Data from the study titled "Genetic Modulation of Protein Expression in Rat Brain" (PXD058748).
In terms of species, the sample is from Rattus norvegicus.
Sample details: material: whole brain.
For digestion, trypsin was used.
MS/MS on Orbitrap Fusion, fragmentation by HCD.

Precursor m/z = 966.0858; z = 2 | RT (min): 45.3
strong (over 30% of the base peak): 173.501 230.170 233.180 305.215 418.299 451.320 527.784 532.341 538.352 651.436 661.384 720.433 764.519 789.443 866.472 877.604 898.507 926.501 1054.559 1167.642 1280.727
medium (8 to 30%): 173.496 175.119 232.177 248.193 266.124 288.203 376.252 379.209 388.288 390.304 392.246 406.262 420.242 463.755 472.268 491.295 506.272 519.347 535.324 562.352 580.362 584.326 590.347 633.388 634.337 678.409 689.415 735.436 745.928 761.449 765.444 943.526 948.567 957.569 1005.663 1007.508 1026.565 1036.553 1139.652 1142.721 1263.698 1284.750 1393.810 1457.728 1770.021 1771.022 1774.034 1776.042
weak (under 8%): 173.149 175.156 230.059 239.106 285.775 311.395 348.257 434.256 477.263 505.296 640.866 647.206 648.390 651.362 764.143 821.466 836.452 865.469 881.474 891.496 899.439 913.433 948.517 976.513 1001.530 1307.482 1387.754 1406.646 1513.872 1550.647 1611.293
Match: (tmtpro)-LNEQHQLILSK(tmtpro) (near certain, 99%)
Mods: a TMTpro tag on the N-terminus and a TMTpro tag on K11
Chemical formula: C74[13C]14H149N19[15N]4O24
Calculated monoisotopic mass: 1930.1497 Da
Precursor error: +3.8 ppm
Intensity explained: 57%
Bonds covered: 10 of 10
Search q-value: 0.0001
From protein: Small ArfGAP 1 (Smap1, A0ABK0L9X6)
Protein's organism: Rattus norvegicus
Measured neutral mass: 1930.157 Da
Peak labels:
internal QH 266.12
intact tag 305.22
internal HQL 379.21
a1 390.30
b1 418.30
y1 451.32
b5^2 463.76
b6^2 527.78
b2 532.34
y2 538.35
b7^2 584.33
a3 633.39
b8^2 640.87
y3 651.44
b3 661.38
a4 761.45
y4 764.52
b4 789.44
y5 877.60
a5 898.51
b5 926.50
precursor-NH3^2 957.57
y6 1005.66
a6 1026.57
b6-H2O 1036.55
b6 1054.56
a7 1139.65
y7 1142.72
b7 1167.64
b8-NH3 1263.70
b8 1280.73
b9 1393.81
y10 1513.87